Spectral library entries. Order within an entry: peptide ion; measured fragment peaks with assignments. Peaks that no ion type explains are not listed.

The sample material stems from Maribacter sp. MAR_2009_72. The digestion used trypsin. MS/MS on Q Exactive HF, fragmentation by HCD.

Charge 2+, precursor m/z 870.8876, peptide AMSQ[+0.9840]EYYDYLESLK
129.102	48	y1-H2O
130.087	11	y1-NH3
136.076	66	Imm-Y
147.113	27	y1
173.128	9	internal SL-CO
175.090	80	a2
183.113	7	internal SL-H2O
189.087	32	internal SQ[+0.9840]-CO
199.072	16	internal SQ[+0.9840]-H2O
201.069	8	internal MS-H2O
201.123	12	internal SL
203.085	50	b2
215.139	24	internal LE-CO
217.082	57	internal SQ[+0.9840]
219.080	8	internal MS
243.135	12	internal LE
259.093	12	internal Q[+0.9840]E
260.198	7	y2
265.118	13	internal EY-CO
272.104	17	b3-H2O
279.098	8	internal YD
290.117	23	b3
293.111	8	internal EY
328.114	10	internal SQ[+0.9840]E-H2O
346.125	43	internal SQ[+0.9840]E
347.228	36	y3
401.149	13	b4-H2O
442.162	15	internal YYD
458.261	9	y4-H2O
476.271	29	y4
509.186	8	internal SQ[+0.9840]EY
521.223	6	internal DYLE
589.358	23	y5
752.419	46	y6
867.445	58	y7
1030.508	100	y8
1193.570	83	y9
1304.603	13	y10-H2O
1322.611	46	y10
1451.644	19	y11
1538.690	41	y12
Reliability: almost certain, 99%